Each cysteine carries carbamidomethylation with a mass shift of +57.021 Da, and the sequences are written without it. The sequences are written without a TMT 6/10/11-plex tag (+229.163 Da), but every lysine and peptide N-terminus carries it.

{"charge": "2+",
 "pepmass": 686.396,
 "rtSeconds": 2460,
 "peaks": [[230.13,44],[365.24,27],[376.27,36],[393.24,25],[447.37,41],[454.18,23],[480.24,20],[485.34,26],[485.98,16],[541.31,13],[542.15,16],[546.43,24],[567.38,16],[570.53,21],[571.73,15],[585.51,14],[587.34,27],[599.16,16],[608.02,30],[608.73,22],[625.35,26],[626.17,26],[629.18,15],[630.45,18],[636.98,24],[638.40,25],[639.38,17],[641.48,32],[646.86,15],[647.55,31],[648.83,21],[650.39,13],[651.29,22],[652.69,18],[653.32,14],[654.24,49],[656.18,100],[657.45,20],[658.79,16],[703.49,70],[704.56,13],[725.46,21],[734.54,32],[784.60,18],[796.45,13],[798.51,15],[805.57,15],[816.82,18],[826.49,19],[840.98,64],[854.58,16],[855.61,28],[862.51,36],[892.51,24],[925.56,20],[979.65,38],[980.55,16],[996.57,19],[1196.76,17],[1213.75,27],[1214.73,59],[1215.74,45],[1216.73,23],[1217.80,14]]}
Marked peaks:
376.27: y1 +K
447.37: y2 +A
546.43: y3 +V
647.55: y4 +T
734.54: y5 +S
805.57: y6 +A
892.51: y7 +S
979.65: y8 +S
393.24: b1 +Y
480.24: b2 +S
567.38: b3 +S
638.40: b4 +A
725.46: b5 +S
826.49: b6 +T
925.56: b7 +V
996.57: b8 +A
630.45: y4-NH3
365.24: a1
798.51: a6
980.55: y8+i
Best hit: YSSASTVAK (confident)
Modifications: only the fixed ones; Explained intensity: 29%; Bonds covered: 8 of 8; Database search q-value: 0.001; From protein: Vacuolar protein sorting-associated protein 45 (PECAL_3P09350, A0A8J2SE02); Residues: 182-190; Order not fixed by the main ion series: none

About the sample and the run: Taxon: Pelagomonas calceolata. The sample: strain: CCMP1756; material: cells; medium: Aquil synthetic seawater; mixed conditions: iron replete, deplete and resupply at high and low light, day and night, plus pooled reference; fraction: 10. Proteins were digested with trypsin. Mass spectrometer: LTQ Orbitrap Velos. Fragmentation method: CID. Expect fragment mass errors of up to 0.5 m/z.